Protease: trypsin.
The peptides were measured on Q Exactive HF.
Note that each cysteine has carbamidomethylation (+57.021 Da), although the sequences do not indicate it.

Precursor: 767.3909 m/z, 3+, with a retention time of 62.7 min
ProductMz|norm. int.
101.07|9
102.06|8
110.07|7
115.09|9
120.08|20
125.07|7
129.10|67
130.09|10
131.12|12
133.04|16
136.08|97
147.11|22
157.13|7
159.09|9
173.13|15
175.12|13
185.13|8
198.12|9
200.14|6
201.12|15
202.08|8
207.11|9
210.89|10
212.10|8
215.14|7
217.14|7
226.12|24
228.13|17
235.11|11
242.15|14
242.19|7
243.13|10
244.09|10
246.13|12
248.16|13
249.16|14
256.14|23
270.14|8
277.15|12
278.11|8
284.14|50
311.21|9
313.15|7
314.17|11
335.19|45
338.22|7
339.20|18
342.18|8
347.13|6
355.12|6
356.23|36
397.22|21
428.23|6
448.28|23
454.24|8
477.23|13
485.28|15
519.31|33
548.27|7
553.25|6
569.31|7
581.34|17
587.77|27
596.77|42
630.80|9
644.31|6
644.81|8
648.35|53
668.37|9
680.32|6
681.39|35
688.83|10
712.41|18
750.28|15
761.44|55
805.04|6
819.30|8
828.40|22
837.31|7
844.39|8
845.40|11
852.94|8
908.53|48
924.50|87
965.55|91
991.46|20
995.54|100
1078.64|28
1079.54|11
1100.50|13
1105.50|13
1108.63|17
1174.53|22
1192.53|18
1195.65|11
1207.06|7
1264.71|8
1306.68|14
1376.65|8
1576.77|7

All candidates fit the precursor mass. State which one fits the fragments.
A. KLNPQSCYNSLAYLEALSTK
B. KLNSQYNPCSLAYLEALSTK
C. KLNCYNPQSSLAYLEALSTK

A
b and y ions matched to peaks: 23 for A, 19 for B and 19 for C.

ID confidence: 0.99
Peak labels: immonium Q = 101.07; immonium E = 102.06; y1-H2O = 129.10; y1-NH3 = 130.09; immonium C(cam) = 133.04; immonium Y = 136.08; y1 = 147.11; int LA-CO = 157.13; int SL-CO = 173.13; int LA = 185.13; int PQ-CO = 198.12; int LN-CO = 200.14; int SL = 201.12; int NS = 202.08; int AY-CO = 207.11; int NP = 212.10; int LE-CO = 215.14; int PQ = 226.12; int LN = 228.13; int AY = 235.11; b2 = 242.19; int LE = 243.13; y2 = 248.16; int YL-CO = 249.16; int YL = 277.15; int YN = 278.11; int PQS = 313.15; int LEA = 314.17; y3 = 335.19; b3-H2O = 338.22; b3-NH3 = 339.20; b3 = 356.23; y4 = 448.28; y8-NH3++ = 454.24; int AYLE = 477.23; y5 = 519.31; b9++ = 553.25; b5 = 581.34; b10-H2O++ = 587.77; b10++ = 596.77; b11-H2O++ = 644.31; b11-H2O++ iso1 = 644.81; y6 = 648.35; b6 = 668.37; b12-NH3++ = 680.32; b12++ = 688.83; int PQSCYN = 750.28; y7 = 761.44; b7 = 828.40; y8 = 924.50; b8 = 991.46; y9 = 995.54; b9 = 1105.50; y10 = 1108.63; b10-H2O = 1174.53; b10 = 1192.53; y11 = 1195.65; b12 = 1376.65